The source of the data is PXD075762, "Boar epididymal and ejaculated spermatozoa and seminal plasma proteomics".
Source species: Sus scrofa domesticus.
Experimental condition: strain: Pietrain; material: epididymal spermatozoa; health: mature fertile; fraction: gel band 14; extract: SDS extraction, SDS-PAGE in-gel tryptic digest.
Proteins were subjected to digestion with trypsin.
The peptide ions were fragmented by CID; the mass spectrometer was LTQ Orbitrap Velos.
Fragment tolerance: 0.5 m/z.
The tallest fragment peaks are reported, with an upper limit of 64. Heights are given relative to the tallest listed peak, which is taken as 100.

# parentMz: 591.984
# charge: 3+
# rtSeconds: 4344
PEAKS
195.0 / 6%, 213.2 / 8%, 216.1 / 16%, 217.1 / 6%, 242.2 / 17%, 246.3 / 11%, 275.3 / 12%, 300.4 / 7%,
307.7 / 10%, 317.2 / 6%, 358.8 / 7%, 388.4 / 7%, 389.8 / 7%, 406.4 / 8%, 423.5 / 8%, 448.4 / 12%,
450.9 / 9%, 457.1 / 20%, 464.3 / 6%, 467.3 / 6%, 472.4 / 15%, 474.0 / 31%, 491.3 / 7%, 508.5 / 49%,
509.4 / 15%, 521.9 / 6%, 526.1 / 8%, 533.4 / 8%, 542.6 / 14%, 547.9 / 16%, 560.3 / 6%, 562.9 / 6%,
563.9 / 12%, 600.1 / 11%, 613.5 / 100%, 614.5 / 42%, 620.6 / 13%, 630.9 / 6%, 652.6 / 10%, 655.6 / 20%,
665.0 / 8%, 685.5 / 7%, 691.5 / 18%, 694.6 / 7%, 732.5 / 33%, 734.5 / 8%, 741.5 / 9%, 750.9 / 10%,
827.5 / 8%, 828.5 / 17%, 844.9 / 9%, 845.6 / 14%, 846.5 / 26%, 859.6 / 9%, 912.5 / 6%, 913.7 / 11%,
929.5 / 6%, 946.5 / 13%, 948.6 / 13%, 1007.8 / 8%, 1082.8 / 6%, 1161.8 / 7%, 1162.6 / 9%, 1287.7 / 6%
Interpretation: DPSFTALLTSQPQIQK
Confidence: near certain
Elemental formula: C79H128N20O26
Share of listed intensity explained: 48%
Bonds covered: 9 of 15
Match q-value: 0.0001
Observed mass: 1772.930 Da
Interpreted peaks:
m/z 213.2: b2
m/z 275.3: y2
m/z 300.4: b3
m/z 388.4: y3
m/z 423.5: b8(2+)
m/z 474.0: b9(2+)
m/z 508.5: b10-H2O(2+)
m/z 521.9: y9(2+)
m/z 613.5: y5
m/z 614.5: y5 13C
m/z 655.6: y12-H2O(2+)
m/z 732.5: b7
m/z 741.5: y6
m/z 750.9: b14(2+)
m/z 827.5: b8-H2O
m/z 828.5: y7
m/z 845.6: b8
m/z 912.5: y8-NH3
m/z 929.5: y8
m/z 946.5: b9
m/z 1161.8: b11